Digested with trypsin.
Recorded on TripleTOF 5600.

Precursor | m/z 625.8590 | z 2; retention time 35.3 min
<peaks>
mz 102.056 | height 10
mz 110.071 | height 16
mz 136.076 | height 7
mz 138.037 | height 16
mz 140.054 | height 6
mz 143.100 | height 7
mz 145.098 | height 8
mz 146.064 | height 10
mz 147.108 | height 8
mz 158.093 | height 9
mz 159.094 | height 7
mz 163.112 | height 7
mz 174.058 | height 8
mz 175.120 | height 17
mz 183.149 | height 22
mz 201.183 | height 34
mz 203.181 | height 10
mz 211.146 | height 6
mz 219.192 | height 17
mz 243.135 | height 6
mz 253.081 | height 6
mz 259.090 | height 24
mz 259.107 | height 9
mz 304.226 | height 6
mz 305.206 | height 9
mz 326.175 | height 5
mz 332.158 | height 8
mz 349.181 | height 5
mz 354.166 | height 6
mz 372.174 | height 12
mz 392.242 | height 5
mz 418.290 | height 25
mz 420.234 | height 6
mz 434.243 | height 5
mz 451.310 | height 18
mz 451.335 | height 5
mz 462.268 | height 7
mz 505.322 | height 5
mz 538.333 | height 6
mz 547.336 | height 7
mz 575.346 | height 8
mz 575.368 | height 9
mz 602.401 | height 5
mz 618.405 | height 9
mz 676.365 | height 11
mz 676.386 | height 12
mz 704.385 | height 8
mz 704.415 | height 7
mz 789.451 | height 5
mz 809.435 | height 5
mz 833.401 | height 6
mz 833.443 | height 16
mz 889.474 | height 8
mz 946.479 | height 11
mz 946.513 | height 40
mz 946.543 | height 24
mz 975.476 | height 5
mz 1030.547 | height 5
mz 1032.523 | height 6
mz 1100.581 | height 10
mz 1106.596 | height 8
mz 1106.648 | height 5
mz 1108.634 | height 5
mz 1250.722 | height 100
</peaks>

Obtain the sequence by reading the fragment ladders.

Precursor m/z 625.8590 at 2+ works out to 1249.703 Da neutral mass.

y ladder as read from the C-terminus, with water plus a proton (19.018) as the base:
y1 175.120: +156.102 = R
y3 349.181: +174.061 = tentatively S + S
y4 462.268: +113.087 = L/I
y5 575.346: +113.078 = L/I
y6 704.385: +129.039 = E
y7 833.443: +129.058 = E
Step from the final y ion to the whole peptide (MH+): 417.27 = L/I with the terminal +304.21

With a proton (1.007) as the starting point, the b ladder from the N-terminus reads:
b1 418.290: +417.283 = L/I with the terminal +304.21
b2 547.336: +129.046 = E
b3 676.386: +129.050 = E
b4 789.451: +113.065 = L/I

These singly charged ions give only part of the sequence: (+304.21)-LEELL<174.061>R. Mass does not tell L from I, so L stands for either.

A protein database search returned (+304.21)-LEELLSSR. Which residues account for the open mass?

SS accounts for the 174.061 gap (calc. 174.064).
The whole peptide comes to 1249.718 Da, against 1249.703 measured.

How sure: 99%
Marked peaks: 158.093 (y1-NH3), 175.120 (y1), 332.158 (y3-NH3), 349.181 (y3), 418.290 (b1), 462.268 (y4), 547.336 (b2), 575.346 (y5), 676.386 (b3), 704.385 (y6), 789.451 (b4), 833.443 (y7), 1250.722 (precursor)